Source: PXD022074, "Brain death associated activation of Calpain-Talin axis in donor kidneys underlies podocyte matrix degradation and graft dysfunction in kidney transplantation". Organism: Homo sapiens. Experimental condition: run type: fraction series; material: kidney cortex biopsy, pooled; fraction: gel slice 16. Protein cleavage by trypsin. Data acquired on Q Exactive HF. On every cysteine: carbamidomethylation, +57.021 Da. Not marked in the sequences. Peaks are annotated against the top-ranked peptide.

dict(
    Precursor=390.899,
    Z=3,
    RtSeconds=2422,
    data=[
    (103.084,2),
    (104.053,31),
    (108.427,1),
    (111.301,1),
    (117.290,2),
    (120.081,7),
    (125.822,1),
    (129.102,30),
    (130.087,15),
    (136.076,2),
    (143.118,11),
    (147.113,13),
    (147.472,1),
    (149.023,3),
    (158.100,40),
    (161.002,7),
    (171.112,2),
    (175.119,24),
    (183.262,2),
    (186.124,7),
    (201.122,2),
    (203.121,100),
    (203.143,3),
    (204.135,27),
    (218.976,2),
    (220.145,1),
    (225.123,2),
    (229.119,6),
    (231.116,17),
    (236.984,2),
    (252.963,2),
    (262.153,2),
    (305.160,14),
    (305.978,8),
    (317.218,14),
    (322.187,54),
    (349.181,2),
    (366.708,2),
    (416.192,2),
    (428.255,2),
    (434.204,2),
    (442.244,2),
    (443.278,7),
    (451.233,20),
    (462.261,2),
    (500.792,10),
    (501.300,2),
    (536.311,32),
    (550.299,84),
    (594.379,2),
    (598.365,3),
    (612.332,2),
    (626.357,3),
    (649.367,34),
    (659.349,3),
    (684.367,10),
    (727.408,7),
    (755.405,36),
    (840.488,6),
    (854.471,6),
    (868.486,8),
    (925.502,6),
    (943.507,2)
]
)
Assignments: y_1-H2O 129.102 | y_1-NH3 130.087 | a_2 143.118 | y_1 147.113 | b_2 171.112 | y_2-H2O 186.124 | y_2 204.135 | y_3 317.218 | y_4-H2O 428.255 | b_4 442.244 | y_8 2+ 443.278 | y_9 2+ 500.792 | y_10 2+ 536.311 | b_8 854.471
Possible identities:
* VADRLGLELGK	99%
PTMs: none | Chemical formula: C51H91N15O16 | Bonds covered: 7 of 10 | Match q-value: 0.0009 | Taxon: Homo sapiens